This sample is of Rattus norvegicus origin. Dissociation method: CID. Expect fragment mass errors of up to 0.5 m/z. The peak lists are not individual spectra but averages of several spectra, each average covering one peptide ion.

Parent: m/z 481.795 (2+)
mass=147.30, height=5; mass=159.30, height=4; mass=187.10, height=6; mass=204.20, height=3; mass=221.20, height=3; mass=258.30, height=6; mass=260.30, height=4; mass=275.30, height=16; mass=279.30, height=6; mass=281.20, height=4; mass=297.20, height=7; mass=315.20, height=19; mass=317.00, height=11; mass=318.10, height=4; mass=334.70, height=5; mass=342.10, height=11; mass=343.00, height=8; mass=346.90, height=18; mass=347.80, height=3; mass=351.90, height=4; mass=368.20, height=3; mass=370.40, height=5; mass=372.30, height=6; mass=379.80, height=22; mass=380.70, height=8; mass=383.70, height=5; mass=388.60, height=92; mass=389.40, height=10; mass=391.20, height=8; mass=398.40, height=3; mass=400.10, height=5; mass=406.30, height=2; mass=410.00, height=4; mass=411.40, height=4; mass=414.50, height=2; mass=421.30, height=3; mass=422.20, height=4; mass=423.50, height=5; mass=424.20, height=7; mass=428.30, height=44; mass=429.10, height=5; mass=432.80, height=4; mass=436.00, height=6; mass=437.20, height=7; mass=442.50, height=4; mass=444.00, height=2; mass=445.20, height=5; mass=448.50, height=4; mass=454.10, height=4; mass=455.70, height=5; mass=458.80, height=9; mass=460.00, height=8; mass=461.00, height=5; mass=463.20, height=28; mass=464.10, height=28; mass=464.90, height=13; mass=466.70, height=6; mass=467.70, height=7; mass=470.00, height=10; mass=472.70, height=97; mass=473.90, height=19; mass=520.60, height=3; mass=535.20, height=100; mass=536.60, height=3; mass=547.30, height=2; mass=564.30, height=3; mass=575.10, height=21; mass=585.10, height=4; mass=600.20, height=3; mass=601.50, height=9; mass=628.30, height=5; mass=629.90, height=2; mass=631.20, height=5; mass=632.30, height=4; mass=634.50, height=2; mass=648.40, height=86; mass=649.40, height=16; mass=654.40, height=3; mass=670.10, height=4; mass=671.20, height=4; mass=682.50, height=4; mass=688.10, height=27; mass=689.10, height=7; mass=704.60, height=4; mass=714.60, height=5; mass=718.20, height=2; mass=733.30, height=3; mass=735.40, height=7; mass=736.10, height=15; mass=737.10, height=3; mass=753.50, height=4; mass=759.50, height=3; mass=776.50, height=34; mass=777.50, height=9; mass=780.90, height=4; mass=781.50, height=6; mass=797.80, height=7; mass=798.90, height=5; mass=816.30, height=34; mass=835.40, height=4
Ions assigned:
- y2, 275.30
- y4, 535.20
- y5, 648.40
- y6, 776.50
- b2, 315.20
- b3, 428.30
- b4, 575.10
- b6, 816.30
- b2-H2O, 297.20
- y6++ or y3, 388.60
- precursor-H2O++, 472.70
- b3 isotope, 429.10
- y5 isotope, 649.40
- y6 isotope, 777.50
Ranking:
- WQLFLKK 0.99
Modifications: none | Monoisotopic mass: 961.5749 Da | From protein: Coiled-coil domain-containing protein 141 (Ccdc141, D3ZEY0) | Species: Rattus norvegicus | Stretches of unproven order: none